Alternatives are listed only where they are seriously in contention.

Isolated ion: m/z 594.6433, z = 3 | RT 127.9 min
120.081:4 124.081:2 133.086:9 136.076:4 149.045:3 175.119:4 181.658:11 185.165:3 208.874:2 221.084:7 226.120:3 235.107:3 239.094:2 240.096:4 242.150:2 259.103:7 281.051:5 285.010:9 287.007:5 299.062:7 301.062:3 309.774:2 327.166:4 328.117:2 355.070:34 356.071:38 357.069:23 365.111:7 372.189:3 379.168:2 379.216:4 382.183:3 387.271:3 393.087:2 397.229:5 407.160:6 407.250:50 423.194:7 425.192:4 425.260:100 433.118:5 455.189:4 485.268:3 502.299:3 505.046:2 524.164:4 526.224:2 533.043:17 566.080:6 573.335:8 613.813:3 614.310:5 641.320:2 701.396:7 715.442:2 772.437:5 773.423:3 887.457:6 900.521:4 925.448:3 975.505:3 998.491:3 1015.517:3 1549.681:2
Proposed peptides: {"SNGLIAPNQDAQADVLR": "90%"}
Modified residues: none | Monoisotopic mass: 1780.9068 Da | Protein match: Polyketide synthase Pks13 (pks13, I6X8D2)
Assigned peaks: y5 = 573.335, b3 = 259.103, y6 = 701.396, y8 = 887.457, y7 = 772.437, y11^2+ M+1 = 614.310, y1 = 175.119, y3 = 387.271, y4 = 502.299, b4 = 372.189, y11^2+ = 613.813, y9 = 1015.517, y9-NH3 = 998.491, b5 = 485.268

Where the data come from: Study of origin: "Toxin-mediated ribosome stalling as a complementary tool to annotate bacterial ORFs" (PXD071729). Species sampled: Mycobacterium tuberculosis H37Rv. Cleavage enzyme: trypsin. Instrument = Orbitrap Eclipse.